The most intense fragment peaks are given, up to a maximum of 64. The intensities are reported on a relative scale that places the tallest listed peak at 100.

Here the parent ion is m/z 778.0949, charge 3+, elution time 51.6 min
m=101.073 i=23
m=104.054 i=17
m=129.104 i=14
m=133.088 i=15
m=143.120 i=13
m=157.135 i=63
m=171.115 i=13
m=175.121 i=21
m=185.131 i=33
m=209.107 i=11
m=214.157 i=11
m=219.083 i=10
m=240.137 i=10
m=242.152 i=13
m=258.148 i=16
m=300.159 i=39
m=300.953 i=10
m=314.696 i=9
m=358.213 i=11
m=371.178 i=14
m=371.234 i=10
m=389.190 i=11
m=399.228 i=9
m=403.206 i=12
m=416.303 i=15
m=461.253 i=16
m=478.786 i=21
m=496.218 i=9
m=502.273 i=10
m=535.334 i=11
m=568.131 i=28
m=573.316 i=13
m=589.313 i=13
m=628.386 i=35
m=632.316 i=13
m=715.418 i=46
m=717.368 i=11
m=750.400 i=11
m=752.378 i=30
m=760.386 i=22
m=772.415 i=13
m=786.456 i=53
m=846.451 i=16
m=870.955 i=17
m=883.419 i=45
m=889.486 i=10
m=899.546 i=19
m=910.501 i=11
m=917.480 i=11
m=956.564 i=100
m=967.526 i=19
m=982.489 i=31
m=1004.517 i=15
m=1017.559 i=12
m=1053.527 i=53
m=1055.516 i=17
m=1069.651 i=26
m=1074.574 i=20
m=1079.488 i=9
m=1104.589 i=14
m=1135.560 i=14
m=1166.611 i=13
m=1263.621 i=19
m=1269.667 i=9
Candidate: AIDVNKFESMQIGLASPDKIR (prob. 0.99)
Mods: none | Molecular formula: C102H170N28O32S | Precursor mass error: +15.9 ppm | Share of listed intensity explained: 62% | Bond coverage: 16 of 20 | Neutral mass: 2331.263 Da | Residues whose order the peaks leave open: A1-I2, F7-E8, P17-D18, K19-I20
Peak identities:
m=101.073 i=23 <Q immonium>
m=104.054 i=17 <M immonium>
m=129.104 i=14 <?>
m=133.088 i=15 <?>
m=143.120 i=13 <int. IG-CO>
m=157.135 i=63 <a2>
m=171.115 i=13 <int. IG>
m=175.121 i=21 <y1>
m=185.131 i=33 <b2>
m=209.107 i=11 <?>
m=214.157 i=11 <int. QI-CO>
m=219.083 i=10 <int. SM>
m=240.137 i=10 <?>
m=242.152 i=13 <int. QI>
m=258.148 i=16 <?>
m=300.159 i=39 <b3>
m=300.953 i=10 <?>
m=314.696 i=9 <y5++>
m=358.213 i=11 <y6++>
m=371.178 i=14 <?>
m=371.234 i=10 <a4>
m=389.190 i=11 <?>
m=399.228 i=9 <b4>
m=403.206 i=12 <?>
m=416.303 i=15 <y3>
m=461.253 i=16 <?>
m=478.786 i=21 <y9++>
m=496.218 i=9 <?>
m=502.273 i=10 <?>
m=535.334 i=11 <y10++>
m=568.131 i=28 <?>
m=573.316 i=13 <?>
m=589.313 i=13 <?>
m=628.386 i=35 <y5>
m=632.316 i=13 <b11++>
m=715.418 i=46 <y6>
m=717.368 i=11 <b13++>
m=750.400 i=11 <?>
m=752.378 i=30 <?>
m=760.386 i=22 <?>
m=772.415 i=13 <prec-NH3+++>
m=786.456 i=53 <y7>
m=846.451 i=16 <y15++>
m=870.955 i=17 <?>
m=883.419 i=45 <?>
m=889.486 i=10 <a8>
m=899.546 i=19 <y8>
m=910.501 i=11 <y16++>
m=917.480 i=11 <b8>
m=956.564 i=100 <y9>
m=967.526 i=19 <y17++>
m=982.489 i=31 <?>
m=1004.517 i=15 <b9>
m=1017.559 i=12 <?>
m=1053.527 i=53 <?>
m=1055.516 i=17 <?>
m=1069.651 i=26 <y10>
m=1074.574 i=20 <y19++>
m=1079.488 i=9 <?>
m=1104.589 i=14 <?>
m=1135.560 i=14 <b10>
m=1166.611 i=13 <?>
m=1263.621 i=19 <b11>
m=1269.667 i=9 <?>

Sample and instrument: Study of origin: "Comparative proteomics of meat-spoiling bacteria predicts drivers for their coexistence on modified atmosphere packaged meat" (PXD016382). Conditions of this sample: material: bacterial cells; medium: meat simulation medium; time: exponential growth phase. Proteins were cut into peptides with trypsin. The fragmentation method was HCD, and the measurements were made on Q Exactive HF-X.